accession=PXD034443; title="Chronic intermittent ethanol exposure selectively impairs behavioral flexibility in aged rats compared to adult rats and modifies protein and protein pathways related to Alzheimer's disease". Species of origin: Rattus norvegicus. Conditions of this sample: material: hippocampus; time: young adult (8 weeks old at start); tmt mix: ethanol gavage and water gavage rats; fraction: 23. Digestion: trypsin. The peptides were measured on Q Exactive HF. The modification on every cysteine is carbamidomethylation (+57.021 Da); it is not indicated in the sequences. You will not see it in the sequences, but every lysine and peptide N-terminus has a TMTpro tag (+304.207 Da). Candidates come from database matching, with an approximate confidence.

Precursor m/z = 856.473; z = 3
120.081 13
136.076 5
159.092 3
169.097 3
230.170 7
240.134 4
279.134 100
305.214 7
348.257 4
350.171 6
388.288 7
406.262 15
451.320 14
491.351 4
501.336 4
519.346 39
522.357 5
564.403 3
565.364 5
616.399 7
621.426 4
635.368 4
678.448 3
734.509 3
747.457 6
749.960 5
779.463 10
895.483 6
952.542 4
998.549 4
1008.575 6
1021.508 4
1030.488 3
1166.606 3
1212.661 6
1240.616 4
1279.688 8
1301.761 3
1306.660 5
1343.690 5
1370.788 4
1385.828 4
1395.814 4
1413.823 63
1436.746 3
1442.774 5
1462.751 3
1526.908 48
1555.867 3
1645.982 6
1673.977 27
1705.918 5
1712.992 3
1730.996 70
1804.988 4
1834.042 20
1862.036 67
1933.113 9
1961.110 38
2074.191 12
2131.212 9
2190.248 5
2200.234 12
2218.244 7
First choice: TIPYSDKLFGMVLGSAPY
Confidence: 0.98
Elemental formula: C108[13C]14H189N21[15N]4O32S
Theoretical neutral mass: 2566.4002 Da
Share of listed intensity explained: 81%
Backbone bonds with an ion: 14 of 17
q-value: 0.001
From protein: MICOS complex subunit Mic60 (Immt, Q3KR86)
Location: 78-95
Protein's organism: Rattus norvegicus
Measured neutral mass: 2566.397 Da
Cleavage: one end was not made by the enzyme
Identified fragments: imm(F) at 120.08; imm(Y) at 136.08; internal-AP at 169.10; y2 at 279.13; cleaved tag at 305.21; y3 at 350.17; b1 at 406.26; a2 at 491.35; b2-H2O at 501.34; b2 at 519.35; b3 at 616.40; internal-SDK at 635.37; b4 at 779.46; internal-PYSDK at 895.48; internal-PYSDKL at 1008.58; a7 at 1385.83; b7-H2O at 1395.81; b7 at 1413.82; b8 at 1526.91; a9 at 1645.98; b9 at 1673.98; b10-H2O at 1712.99; b10 at 1731.00; a11 at 1834.04; b11 at 1862.04; a12 at 1933.11; b12 at 1961.11; b13 at 2074.19; b14 at 2131.21; a15 at 2190.25; b15-H2O at 2200.23; b15 at 2218.24